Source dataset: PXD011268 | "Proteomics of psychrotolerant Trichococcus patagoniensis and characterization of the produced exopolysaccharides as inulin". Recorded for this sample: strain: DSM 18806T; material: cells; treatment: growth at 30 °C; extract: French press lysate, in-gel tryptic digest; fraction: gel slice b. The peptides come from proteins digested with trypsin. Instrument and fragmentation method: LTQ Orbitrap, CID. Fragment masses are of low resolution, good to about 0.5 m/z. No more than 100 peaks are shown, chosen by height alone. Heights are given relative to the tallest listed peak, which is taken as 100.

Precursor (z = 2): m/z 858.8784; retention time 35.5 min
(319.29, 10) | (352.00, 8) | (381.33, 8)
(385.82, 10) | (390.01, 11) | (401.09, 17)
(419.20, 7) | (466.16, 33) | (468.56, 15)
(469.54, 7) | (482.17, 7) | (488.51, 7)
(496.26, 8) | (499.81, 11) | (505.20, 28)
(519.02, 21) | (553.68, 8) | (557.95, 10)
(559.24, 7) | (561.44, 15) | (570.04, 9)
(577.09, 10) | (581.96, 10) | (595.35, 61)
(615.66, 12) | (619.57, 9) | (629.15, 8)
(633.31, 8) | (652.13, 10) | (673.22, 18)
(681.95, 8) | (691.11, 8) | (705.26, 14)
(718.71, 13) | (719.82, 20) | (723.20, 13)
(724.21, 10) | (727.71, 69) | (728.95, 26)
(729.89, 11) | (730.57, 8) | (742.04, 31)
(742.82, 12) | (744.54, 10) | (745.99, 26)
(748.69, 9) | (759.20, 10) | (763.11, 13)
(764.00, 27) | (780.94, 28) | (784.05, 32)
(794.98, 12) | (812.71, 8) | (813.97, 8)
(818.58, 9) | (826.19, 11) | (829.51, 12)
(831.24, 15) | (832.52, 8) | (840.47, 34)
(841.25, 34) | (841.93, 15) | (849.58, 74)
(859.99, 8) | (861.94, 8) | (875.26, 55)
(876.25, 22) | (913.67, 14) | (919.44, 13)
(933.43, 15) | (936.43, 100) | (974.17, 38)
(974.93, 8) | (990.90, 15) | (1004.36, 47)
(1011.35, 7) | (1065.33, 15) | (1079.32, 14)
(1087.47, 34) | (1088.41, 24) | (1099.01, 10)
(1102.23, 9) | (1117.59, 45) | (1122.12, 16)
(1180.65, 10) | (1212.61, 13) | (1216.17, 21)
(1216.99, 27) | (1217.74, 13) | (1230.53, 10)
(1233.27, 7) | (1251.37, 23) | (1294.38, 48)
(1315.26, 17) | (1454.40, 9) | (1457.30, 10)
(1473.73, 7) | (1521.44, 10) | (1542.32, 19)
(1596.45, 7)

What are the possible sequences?
YVC(+57.02)NDEPLMEFGSR
Estimated confidence: 99%
Could also be: none

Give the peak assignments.
y3	319.29
y4	466.16
b4-H2O	519.02
y5-H2O	577.09
y5	595.35
b5	652.13
y12++	727.71
b6-H2O	763.11
p-H2O++	849.58
y8	936.43
y9	1065.33
b10-H2O	1233.27
b10	1251.37
y11	1294.38
y12	1454.40

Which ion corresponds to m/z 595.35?
Assignment for m/z 595.35: y5, i.e. the last 5 residues (EFGSR), charge 1+.

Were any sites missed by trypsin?
Missed cleavages: none.

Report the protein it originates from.
Nicotinate phosphoribosyltransferase (C8U37_106171, A0A2T5IMK1), residues 150 to 163.

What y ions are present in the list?
y3, y4, y5, y8, y9, y11 and y12.